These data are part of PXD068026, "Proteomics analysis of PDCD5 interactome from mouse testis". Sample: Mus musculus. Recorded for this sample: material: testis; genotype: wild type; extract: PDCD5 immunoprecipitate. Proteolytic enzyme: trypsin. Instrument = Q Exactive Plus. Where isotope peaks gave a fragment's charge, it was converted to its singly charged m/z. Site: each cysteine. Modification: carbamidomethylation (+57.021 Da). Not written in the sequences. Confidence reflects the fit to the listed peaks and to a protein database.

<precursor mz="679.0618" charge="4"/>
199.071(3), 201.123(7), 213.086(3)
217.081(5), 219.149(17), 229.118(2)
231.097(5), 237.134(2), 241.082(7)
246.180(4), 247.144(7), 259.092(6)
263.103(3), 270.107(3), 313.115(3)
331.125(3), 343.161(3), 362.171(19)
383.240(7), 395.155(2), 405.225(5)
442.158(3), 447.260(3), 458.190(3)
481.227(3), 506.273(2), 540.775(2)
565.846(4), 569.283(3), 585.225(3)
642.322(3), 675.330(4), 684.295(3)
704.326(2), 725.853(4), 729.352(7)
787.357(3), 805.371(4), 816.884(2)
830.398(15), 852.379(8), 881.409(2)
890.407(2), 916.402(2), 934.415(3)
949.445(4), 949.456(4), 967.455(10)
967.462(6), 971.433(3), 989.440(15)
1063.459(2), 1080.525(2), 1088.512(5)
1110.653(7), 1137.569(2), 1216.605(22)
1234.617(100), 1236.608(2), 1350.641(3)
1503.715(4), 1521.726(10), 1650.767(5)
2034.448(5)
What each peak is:
246.180	y2
383.240	y3
642.322	y6
729.352	y7
830.398	y8
967.462	y9
540.775	y10++
1137.569	y11
569.283	y11++
1234.617	y12
675.330	y13++
725.853	y14++
1521.726	y15
1650.767	y16
890.407	y17++
247.144	b2
362.171	b3
704.326	b7
805.371	b8
934.415	b9
1063.459	b10
949.445	y9-H2O
1216.605	y12-H2O
1503.715	y15-H2O
816.884	y16-H2O++
881.409	y17-H2O++
787.357	b8-H2O
916.402	b9-H2O
219.149	a2
199.071	int DT-H2O
201.123	int DL-CO
213.086	int DP
217.081	int DT
229.118	int DL
231.097	int TE
237.134	int HV
241.082	int EE-H2O
259.092	int EE
263.103	int FD
270.107	int DPG
331.125	int GGDT
343.161	int DLGG
405.225	int PGLH
506.273	int PGLHT
Sequences that fit:
1. VFDLGGDTEEEATDPGLHTSGSDHVK (prob. 0.99)
Mods: none; Elemental formula: C114H173N31O46; Bonds covered: 18 of 25; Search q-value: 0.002; Observed mass: 2712.218 Da; Order taken from the database: V1-F2, L4-D7, G21-D23, V25-K26